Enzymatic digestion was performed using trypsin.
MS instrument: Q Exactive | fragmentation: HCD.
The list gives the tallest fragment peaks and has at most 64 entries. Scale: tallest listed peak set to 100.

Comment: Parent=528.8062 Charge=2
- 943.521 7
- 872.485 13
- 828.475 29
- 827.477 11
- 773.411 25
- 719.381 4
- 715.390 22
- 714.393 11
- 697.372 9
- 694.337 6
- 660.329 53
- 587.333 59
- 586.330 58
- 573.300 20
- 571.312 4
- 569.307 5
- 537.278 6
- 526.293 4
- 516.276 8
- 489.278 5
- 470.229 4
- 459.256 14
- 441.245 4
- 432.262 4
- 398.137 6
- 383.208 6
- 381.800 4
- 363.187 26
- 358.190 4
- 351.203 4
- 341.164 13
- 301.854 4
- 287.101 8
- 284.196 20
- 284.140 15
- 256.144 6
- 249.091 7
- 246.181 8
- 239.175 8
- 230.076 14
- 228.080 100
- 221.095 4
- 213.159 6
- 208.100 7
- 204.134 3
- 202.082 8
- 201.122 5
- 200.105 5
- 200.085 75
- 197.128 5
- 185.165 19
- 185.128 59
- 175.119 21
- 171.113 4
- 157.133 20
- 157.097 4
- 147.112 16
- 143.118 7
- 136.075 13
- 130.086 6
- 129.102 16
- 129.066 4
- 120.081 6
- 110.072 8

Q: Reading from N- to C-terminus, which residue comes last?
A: Lysine (K)

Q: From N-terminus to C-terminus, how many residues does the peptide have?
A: Number of residues: 12.

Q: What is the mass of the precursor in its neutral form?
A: Take the m/z, subtract 1.00728, multiply what remains by 2, and you get 1055.598 Da.

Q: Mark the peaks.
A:
ion	m/z
y1 +K	147.112
y2 +G	204.134
y5 +PGT	459.256
y6 +G	516.276
y7 +G	573.300
y8 +S	660.329
y9 +I	773.411
y10 +V	872.485
y11 +A	943.521
b2 +IA	185.128
b3 +V	284.196
y1-H2O	129.102
y1-NH3	130.086
y5-H2O	441.245
a2	157.133
internal-SGG	202.082

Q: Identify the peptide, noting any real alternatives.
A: IAVISGGPGTGK [almost certain, 99%]

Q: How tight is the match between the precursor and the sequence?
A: The calculated m/z is 528.8060, so the error is +0.3 ppm.

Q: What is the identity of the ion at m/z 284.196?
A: m/z 284.196 = b3; the first 3 residues (IAV), charge 1+.